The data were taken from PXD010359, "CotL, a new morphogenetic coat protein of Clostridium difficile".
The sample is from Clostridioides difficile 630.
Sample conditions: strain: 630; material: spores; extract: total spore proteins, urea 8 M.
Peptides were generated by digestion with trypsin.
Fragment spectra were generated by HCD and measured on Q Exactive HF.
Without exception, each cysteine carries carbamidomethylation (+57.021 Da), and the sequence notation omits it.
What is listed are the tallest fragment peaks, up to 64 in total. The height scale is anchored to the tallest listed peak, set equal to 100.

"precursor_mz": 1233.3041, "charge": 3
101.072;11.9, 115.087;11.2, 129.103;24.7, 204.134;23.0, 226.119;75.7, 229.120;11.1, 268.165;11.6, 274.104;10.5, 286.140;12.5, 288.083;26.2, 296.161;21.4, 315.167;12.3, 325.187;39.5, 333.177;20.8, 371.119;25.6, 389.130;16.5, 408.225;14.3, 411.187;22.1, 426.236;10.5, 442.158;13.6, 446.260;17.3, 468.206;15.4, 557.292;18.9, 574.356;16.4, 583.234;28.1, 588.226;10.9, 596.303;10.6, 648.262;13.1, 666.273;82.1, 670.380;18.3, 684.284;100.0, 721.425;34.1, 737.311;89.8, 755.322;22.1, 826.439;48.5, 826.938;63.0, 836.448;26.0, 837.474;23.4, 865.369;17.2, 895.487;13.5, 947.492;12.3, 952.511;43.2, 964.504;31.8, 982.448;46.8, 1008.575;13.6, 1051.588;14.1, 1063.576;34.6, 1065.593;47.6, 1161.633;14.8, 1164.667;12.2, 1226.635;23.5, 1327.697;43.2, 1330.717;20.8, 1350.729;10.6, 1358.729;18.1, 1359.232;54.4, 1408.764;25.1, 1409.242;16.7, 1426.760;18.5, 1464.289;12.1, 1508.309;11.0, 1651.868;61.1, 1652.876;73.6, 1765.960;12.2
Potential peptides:
  [Gln->pyro-Glu]-QAIDGDTAQVGPQIAEKLDIPQVTYVQDFKIEGK 0.99
Modifications: cyclisation to pyroglutamate on the N-terminus
Formula: C165H261N41O55
Theoretical neutral mass: 3696.8887 Da
Precursor error: +0.5 ppm
Matched intensity: 76%
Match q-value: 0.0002
Organism: Clostridioides difficile
Assigned peaks: 204.134 is y2, 333.177 is y3, 446.260 is y4, 574.356 is y5, 721.425 is y6, 836.448 is y7, 964.504 is y8, 1063.576 is y9, 1226.635 is y10, 1327.697 is y11, 1426.760 is y12, 1651.868 is y14, 826.439 is y14^2, 1358.729 is y24^2, 296.161 is b3, 411.187 is b4, 468.206 is b5, 583.234 is b6, 684.284 is b7, 755.322 is b8, 982.448 is b10, 129.103 is y1-H2O, 315.167 is y3-H2O, 947.492 is y8-NH3, 666.273 is b7-H2O, 737.311 is b8-H2O, 865.369 is b9-H2O, 268.165 is a3, 226.119 is int PQ, 229.120 is int ID, 274.104 is int GDT, 286.140 is int IDG, 288.083 is int DGD, 325.187 is int PQV, 389.130 is int DGDT, 426.236 is int PQVT, 101.072 is Q immonium, 826.938 is y14^2 M+1, 1359.232 is y24^2 M+1, 1652.876 is y14 M+1